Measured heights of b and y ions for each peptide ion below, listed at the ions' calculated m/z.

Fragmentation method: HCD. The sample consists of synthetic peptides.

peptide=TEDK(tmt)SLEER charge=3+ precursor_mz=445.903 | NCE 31
  175.119 ; intensité 15 "y1"
  231.098 ; intensité 18 "b2"
  304.162 ; intensité 18 "y2"
  346.124 ; intensité 6 "b3"
  352.195 ; intensité 3 "b4^2"
  433.204 ; intensité 24 "y3"
  495.793 ; intensité 29 "y6^2"
  546.288 ; intensité 12 "y4"
  553.306 ; intensité 100 "y7^2"
  617.827 ; intensité 29 "y8^2"
  633.320 ; intensité 31 "y5"
  703.382 ; intensité 1 "b4"
  790.414 ; intensité 2 "b5"

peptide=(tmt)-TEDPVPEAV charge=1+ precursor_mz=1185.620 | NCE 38
  331.218 ; intensité 13 "b1"
  415.219 ; intensité 9 "y4"
  460.260 ; intensité 22 "b2"
  575.287 ; intensité 100 "b3"
  672.340 ; intensité 26 "b4"
  771.409 ; intensité 15 "b5"
  997.504 ; intensité 3 "b7"
  1068.541 ; intensité 1 "b8"

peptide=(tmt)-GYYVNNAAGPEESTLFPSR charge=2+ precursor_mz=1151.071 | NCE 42
  175.119 ; intensité 33 "y1"
  262.151 ; intensité 3 "y2"
  287.192 ; intensité 69 "b1"
  359.204 ; intensité 34 "y3"
  450.255 ; intensité 100 "b2"
  506.272 ; intensité 20 "y4"
  613.318 ; intensité 78 "b3"
  619.356 ; intensité 9 "y5"
  712.387 ; intensité 28 "b4"
  720.404 ; intensité 5 "y6"
  807.436 ; intensité 16 "y7"
  826.430 ; intensité 28 "b5"
  936.479 ; intensité 9 "y8"
  940.473 ; intensité 29 "b6"
  1011.510 ; intensité 17 "b7"
  1065.521 ; intensité 5 "y9"
  1082.547 ; intensité 10 "b8"
  1139.568 ; intensité 8 "b9"
  1162.574 ; intensité 5 "y10"
  1219.595 ; intensité 8 "y11"
  1290.632 ; intensité 7 "y12"
  1361.670 ; intensité 4 "y13"
  1475.713 ; intensité 2 "y14"
  1589.755 ; intensité 3 "y15"

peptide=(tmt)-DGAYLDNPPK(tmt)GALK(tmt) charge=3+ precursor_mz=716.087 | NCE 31
  345.197 ; intensité 12 "b1"
  376.276 ; intensité 22 "y1"
  402.219 ; intensité 2 "b2"
  473.256 ; intensité 8 "b3"
  489.360 ; intensité 4 "y2"
  536.368 ; intensité 8 "y6^2"
  560.397 ; intensité 3 "y3"
  584.895 ; intensité 100 "y7^2"
  617.418 ; intensité 12 "y4"
  636.319 ; intensité 13 "b4"
  641.916 ; intensité 94 "y8^2"
  699.429 ; intensité 14 "y9^2"
  749.403 ; intensité 10 "b5"
  755.971 ; intensité 5 "y10^2"
  765.422 ; intensité 16 "b10^2"
  793.933 ; intensité 5 "b11^2"
  829.451 ; intensité 7 "b12^2"
  837.503 ; intensité 7 "y11^2"
  864.430 ; intensité 66 "b6"
  885.993 ; intensité 6 "b13^2"
  901.532 ; intensité 17 "y13^2"
  974.676 ; intensité 4 "y5"
  978.473 ; intensité 40 "b7"
  1071.729 ; intensité 11 "y6"
  1168.782 ; intensité 5 "y7"

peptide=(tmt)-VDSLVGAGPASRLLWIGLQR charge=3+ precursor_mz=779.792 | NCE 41
  175.119 ; intensité 100 "y1"
  303.178 ; intensité 10 "y2"
  329.239 ; intensité 27 "b1"
  416.262 ; intensité 6 "y3"
  444.266 ; intensité 86 "b2"
  473.283 ; intensité 32 "y4"
  531.298 ; intensité 62 "b3"
  586.367 ; intensité 30 "y5"
  621.378 ; intensité 4 "y10^2"
  644.382 ; intensité 77 "b4"
  656.896 ; intensité 3 "y11^2"
  670.380 ; intensité 20 "b12^2"
  705.422 ; intensité 5 "y12^2"
  726.922 ; intensité 11 "b13^2"
  733.933 ; intensité 5 "y13^2"
  743.450 ; intensité 40 "b5"
  769.452 ; intensité 20 "y14^2"
  772.446 ; intensité 42 "y6"
  783.464 ; intensité 33 "b14^2"
  797.962 ; intensité 14 "y15^2"
  800.472 ; intensité 52 "b6"
  847.497 ; intensité 12 "y16^2"
  871.509 ; intensité 27 "b7"
  876.504 ; intensité 36 "b15^2"
  885.531 ; intensité 36 "y7"
  904.039 ; intensité 9 "y17^2"
  928.530 ; intensité 45 "b8"
  933.046 ; intensité 9 "b16^2"
  947.555 ; intensité 73 "y18^2"
  961.557 ; intensité 33 "b17^2"
  998.615 ; intensité 32 "y8"
  1005.068 ; intensité 26 "y19^2"
  1082.128 ; intensité 12 "b19^2"
  1096.620 ; intensité 5 "b10"

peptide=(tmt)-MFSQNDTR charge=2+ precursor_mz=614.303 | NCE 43
  175.119 ; intensité 26 "y1"
  276.167 ; intensité 100 "y2"
  361.211 ; intensité 23 "b1"
  391.194 ; intensité 1 "y3"
  508.279 ; intensité 14 "b2"
  595.311 ; intensité 11 "b3"
  633.295 ; intensité 1 "y5"
  720.327 ; intensité 2 "y6"
  723.370 ; intensité 5 "b4"
  837.413 ; intensité 3 "b5"
  867.396 ; intensité 3 "y7"
  952.440 ; intensité 6 "b6"

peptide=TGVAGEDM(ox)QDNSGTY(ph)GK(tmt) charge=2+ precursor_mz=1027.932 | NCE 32
  159.076 ; intensité 12 "b2"
  258.145 ; intensité 49 "b3"
  329.182 ; intensité 9 "b4"
  376.276 ; intensité 25 "y1"
  433.297 ; intensité 89 "y2"
  515.246 ; intensité 18 "b6"
  630.273 ; intensité 14 "b7"
  676.327 ; intensité 51 "y3"
  713.300 ; intensité 16 "y10^2"
  777.375 ; intensité 27 "y4"
  834.396 ; intensité 100 "y5"
  863.845 ; intensité 11 "y13^2"
  899.364 ; intensité 17 "y14^2"
  921.428 ; intensité 97 "y6"
  1020.394 ; intensité 17 "b10"
  1035.471 ; intensité 62 "y7"
  1150.498 ; intensité 68 "y8"
  1540.619 ; intensité 14 "y11"

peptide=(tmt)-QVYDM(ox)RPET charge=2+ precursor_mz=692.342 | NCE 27
  346.161 ; intensité 7 "y3"
  358.229 ; intensité 11 "b1"
  457.297 ; intensité 7 "b2"
  519.766 ; intensité 11 "b6^2"
  632.813 ; intensité 11 "b8^2"
  649.297 ; intensité 59 "y5"
  735.387 ; intensité 100 "b4"
  927.388 ; intensité 4 "y7"
  1026.456 ; intensité 4 "y8"